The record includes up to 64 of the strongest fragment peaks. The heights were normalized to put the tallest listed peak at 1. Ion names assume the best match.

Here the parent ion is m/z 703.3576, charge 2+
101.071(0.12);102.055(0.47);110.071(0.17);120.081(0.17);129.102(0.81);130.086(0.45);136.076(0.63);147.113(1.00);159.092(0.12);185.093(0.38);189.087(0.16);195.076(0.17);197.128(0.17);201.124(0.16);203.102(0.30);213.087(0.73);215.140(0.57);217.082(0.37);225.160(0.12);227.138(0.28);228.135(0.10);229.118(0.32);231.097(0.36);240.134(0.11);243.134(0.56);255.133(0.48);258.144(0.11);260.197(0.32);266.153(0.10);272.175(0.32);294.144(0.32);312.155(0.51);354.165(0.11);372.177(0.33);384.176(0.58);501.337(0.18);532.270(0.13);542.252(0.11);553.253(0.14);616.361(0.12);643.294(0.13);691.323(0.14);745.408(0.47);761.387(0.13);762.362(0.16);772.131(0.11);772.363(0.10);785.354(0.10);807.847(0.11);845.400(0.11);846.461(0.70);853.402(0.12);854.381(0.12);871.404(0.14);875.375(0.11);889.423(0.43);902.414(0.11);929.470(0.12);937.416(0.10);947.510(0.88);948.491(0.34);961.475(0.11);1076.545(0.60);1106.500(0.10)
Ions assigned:
147.113  y1
260.197  y2
501.337  y4
616.361  y5
745.408  y6
846.461  y7
947.510  y8
1076.545  y9
231.097  b2
129.102  y1-H2O
130.086  y1-NH3
213.087  b2-H2O
312.155  b3-H2O
542.252  b5-H2O
643.294  b6-H2O
102.055  a1
203.102  a2
201.124  int TV
229.118  int VQ(deam)
101.071  imm. Q
Suggested sequence: ETVQ(deam)TTEDQILK (confident, 99%)
Elemental formula: C59H100N14O25
Monoisotopic mass: 1404.6984 Da
Error: +1.6 ppm
Bond coverage: 9 of 11
From protein: Vinculin (VCL, P18206)
Location: 60-71
Observed mass: 1404.701 Da
Order taken from the database: E1-T2, Q9-I10

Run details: Taxonomy: Homo sapiens. Digest: trypsin. Fragmentation type: HCD.